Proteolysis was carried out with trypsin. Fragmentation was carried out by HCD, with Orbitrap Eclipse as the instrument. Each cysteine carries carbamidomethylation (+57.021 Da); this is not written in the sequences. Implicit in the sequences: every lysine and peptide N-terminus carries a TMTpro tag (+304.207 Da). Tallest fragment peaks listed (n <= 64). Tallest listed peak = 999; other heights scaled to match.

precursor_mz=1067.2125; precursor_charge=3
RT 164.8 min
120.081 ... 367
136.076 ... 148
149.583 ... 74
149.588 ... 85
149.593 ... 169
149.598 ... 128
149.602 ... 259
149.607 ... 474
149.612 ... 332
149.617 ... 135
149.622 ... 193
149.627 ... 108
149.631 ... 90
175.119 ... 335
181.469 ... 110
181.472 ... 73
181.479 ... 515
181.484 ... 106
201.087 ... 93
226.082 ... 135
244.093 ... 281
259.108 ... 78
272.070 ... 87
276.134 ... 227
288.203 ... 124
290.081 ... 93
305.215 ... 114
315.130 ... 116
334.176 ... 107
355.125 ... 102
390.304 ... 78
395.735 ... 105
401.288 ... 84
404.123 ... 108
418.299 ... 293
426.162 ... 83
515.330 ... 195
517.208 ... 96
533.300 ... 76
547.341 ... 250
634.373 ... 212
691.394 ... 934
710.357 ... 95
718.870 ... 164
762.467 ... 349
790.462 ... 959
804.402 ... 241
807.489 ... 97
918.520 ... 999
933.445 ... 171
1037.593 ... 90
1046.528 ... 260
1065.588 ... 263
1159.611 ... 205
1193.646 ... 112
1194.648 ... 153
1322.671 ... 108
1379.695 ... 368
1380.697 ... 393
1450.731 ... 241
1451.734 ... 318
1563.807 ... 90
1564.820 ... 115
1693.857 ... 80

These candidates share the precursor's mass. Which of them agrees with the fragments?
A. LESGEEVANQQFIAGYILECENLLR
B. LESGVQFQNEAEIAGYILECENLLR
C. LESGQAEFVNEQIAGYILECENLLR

LESGVQFQNEAEIAGYILECENLLR, listed as B. Matched b and y ions by option: 16 for A, 20 for B and 16 for C.

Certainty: high, 99%
Assignments: 120.081 = imm. F, 136.076 = imm. Y, 175.119 = y1+, 201.087 = int(EA), 226.082 = int(NE-H2O), 244.093 = int(NE), 272.070 = int(EC-H2O), 276.134 = int(QF), 288.203 = y2+, 290.081 = int(EC), 305.215 = tag ion, 315.130 = int(NEA), 334.176 = int(GYI), 390.304 = a1+, 401.288 = y3+, 404.123 = int(CEN), 418.299 = b1+, 515.330 = y4+, 517.208 = int(CENL), 547.341 = b2+, 634.373 = b3+, 691.394 = b4+, 762.467 = a5+, 790.462 = b5+, 804.402 = y6+, 918.520 = b6+, 933.445 = y7+, 1037.593 = a7+, 1046.528 = y8+, 1065.588 = b7+, 1159.611 = y9+, 1193.646 = b8+, 1194.648 = b8+ 13C, 1322.671 = y10+, 1379.695 = y11+, 1380.697 = y11+ 13C, 1450.731 = y12+, 1451.734 = y12+ 13C, 1563.807 = y13+, 1564.820 = y13+ 13C